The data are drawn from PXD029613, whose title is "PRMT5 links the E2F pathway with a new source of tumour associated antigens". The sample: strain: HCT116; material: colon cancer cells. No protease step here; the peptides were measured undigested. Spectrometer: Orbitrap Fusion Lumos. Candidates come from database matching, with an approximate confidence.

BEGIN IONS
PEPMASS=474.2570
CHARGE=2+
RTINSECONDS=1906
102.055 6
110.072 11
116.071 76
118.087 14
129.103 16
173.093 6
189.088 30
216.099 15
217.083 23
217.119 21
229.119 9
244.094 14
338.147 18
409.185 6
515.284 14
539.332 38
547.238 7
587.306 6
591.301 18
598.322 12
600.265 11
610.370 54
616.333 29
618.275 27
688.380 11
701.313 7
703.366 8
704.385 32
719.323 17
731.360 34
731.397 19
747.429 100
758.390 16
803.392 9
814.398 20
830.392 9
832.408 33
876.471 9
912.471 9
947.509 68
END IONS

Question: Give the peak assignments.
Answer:
102.06 Imm-E
110.07 Imm-H
116.07 y1
173.09 a2
338.15 b3
409.19 b4
539.33 y5
610.37 y6
747.43 y7
876.47 y8
947.51 prec

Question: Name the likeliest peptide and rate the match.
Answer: AEHAGPRLP, 98%